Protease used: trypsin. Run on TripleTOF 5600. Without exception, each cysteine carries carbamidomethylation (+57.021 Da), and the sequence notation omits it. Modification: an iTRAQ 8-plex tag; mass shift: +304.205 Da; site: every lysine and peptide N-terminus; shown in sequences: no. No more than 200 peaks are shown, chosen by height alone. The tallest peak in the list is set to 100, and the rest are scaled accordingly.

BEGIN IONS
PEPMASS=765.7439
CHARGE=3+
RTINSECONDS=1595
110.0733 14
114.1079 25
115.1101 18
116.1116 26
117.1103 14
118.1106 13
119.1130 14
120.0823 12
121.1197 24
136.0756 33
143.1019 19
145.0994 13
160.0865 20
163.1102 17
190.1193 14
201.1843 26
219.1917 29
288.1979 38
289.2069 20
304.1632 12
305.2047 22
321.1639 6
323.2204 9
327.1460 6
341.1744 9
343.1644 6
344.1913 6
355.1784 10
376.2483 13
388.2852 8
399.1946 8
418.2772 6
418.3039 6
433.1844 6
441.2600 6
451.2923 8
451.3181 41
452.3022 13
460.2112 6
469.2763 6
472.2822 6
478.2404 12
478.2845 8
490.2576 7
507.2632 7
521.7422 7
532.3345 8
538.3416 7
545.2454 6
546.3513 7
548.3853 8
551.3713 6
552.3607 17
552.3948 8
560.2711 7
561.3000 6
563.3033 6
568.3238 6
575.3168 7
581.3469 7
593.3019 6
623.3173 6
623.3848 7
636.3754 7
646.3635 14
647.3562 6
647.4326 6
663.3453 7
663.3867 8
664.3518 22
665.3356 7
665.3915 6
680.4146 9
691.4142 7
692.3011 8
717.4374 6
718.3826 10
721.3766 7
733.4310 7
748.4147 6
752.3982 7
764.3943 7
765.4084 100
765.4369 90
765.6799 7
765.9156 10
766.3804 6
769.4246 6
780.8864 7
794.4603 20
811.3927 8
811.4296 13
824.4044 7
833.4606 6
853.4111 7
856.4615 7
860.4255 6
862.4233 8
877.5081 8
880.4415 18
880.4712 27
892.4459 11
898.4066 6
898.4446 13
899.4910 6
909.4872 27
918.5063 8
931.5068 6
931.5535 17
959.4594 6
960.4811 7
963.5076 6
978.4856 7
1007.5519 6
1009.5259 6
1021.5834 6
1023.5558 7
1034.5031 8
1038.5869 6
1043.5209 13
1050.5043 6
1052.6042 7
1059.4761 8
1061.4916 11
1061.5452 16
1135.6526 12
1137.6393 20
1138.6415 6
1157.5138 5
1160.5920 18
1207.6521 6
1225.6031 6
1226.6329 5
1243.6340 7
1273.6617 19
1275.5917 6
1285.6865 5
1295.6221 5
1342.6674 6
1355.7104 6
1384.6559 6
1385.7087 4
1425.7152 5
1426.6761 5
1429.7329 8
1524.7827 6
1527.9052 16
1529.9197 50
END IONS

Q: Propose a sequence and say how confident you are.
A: GGSSAFSYVLIDNQTK
Certainty: very high, 99%

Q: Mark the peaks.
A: 451.3181 y1, 552.3607 y2, 680.4146 y3, 794.4603 y4, 909.4872 y5, 1135.6526 y7, 664.3518 b5, 898.4446 b7, 1273.6617 b10, 663.3867 y3-NH3, 880.4415 b7-H2O, 478.2845 a3, 136.0756 Imm-Y, 114.1079 reporter, 115.1101 reporter, 116.1116 reporter, 117.1103 reporter, 118.1106 reporter, 119.1130 reporter, 121.1197 reporter

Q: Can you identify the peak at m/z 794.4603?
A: m/z 794.4603, ion y4, the last 4 residues (NQTK), charge 1+.

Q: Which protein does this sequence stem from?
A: Carbohydrate kinase PfkB domain-containing protein (Ahy_A06g027821, A0A445CPX0), residues 555 to 570; the same sequence is also encoded elsewhere (other genes: 1).